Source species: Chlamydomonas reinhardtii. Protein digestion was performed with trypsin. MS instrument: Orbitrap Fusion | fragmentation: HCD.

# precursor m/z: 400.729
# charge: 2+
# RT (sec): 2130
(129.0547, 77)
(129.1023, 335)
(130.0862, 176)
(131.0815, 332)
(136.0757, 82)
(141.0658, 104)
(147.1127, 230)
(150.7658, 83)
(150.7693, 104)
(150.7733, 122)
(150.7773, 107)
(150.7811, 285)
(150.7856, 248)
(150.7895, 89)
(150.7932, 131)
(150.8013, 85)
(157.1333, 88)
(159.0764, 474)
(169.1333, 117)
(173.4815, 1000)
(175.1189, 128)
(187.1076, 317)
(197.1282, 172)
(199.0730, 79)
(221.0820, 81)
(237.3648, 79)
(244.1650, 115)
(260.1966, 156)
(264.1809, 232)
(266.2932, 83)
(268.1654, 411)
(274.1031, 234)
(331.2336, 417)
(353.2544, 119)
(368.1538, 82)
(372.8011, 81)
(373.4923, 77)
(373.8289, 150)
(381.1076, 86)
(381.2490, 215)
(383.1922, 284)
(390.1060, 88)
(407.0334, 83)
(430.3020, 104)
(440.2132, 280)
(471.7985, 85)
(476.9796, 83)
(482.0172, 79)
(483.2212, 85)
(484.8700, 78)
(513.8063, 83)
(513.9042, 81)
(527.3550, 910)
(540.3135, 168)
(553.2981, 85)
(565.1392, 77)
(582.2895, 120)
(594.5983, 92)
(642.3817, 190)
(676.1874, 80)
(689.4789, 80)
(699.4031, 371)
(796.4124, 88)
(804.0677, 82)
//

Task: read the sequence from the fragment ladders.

Since the precursor at m/z 400.729 has charge 2+, its neutral mass is 799.443 Da.

y series (read from the C-terminus; start 19.018, water plus a proton):
y1 147.1127: +128.0949 = K
y2 260.1966: +113.0839 = L/I
y3 331.2336: +71.0370 = A
y4 430.3020: +99.0684 = V
y5 527.3550: +97.0530 = P
y6 642.3817: +115.0267 = D
y7 699.4031: +57.0214 = G
Gap between the last y ion and the whole peptide (MH+): 101.05 = T

b fragments, read from the N-terminus, starting with one proton (1.007):
b2 159.0764: +158.0691 = a gap that could be A + S, or G + T
b3 274.1031: +115.0267 = D

The peptide TGDPVAIK is the match, with a theoretical mass of 799.444 Da. The steps do not tell L from I, so the letters chosen there are not shown by the ladders.

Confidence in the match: 0.99
Peaks accounted for: 527.3550: y5, 159.0764: b2, 331.2336: y3, 268.1654: int PVA, 699.4031: y7, 129.1023: y1-H2O, 131.0815: a2, 383.1922: int DPVA, 274.1031: b3, 264.1809: y5++, 147.1127: y1, 381.2490: int PVAI, 642.3817: y6, 130.0862: y1-NH3, 260.1966: y2, 141.0658: b2-H2O, 430.3020: y4